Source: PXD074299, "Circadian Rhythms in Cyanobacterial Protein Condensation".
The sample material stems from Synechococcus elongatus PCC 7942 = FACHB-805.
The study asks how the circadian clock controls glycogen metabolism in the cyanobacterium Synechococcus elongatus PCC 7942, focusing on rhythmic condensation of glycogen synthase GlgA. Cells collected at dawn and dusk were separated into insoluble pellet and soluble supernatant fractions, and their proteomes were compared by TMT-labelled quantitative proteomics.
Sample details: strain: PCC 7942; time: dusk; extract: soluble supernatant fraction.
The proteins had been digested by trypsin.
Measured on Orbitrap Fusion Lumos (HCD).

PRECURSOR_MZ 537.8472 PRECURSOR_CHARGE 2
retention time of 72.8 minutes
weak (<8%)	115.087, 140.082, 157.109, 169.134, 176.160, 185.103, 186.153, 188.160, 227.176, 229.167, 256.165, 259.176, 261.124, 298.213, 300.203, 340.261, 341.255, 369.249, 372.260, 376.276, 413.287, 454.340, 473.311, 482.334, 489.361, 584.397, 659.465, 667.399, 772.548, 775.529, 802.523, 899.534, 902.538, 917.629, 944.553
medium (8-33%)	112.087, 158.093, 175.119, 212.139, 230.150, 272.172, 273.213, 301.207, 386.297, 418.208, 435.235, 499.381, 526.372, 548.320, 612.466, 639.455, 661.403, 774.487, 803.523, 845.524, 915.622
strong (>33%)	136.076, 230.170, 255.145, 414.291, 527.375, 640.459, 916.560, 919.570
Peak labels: 112.087 imm(R-NH3), 136.076 imm(Y), 157.109 y1-H2O+, 158.093 y1-NH3+, 175.119 y1+, 227.176 int. LL, 230.170 tag ion, 255.145 y2-NH3+, 261.124 int. YP, 272.172 y2+, 273.213 a1+, 301.207 b1+, 340.261 int. LLI, 386.297 a2+, 414.291 b2+, 418.208 y3-NH3+, 435.235 y3+, 499.381 a3+, 527.375 b3+, 548.320 y4+, 612.466 a4+, 640.459 b4+, 661.403 y5+, 774.487 y6+, 775.529 a5+, 803.523 b5+
Candidates:
1. [+229.1629]-ALLIYPR	high
Modifications: a TMT 6/10/11-plex tag on the N-terminus
Theoretical neutral mass: 1073.6800 Da
Precursor error: -0.1 ppm
Intensity explained: 69%
Bond coverage: 6 of 6
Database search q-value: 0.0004
Protein's organism: Synechococcus elongatus
Measured neutral mass: 1073.680 Da
Order taken from the database: none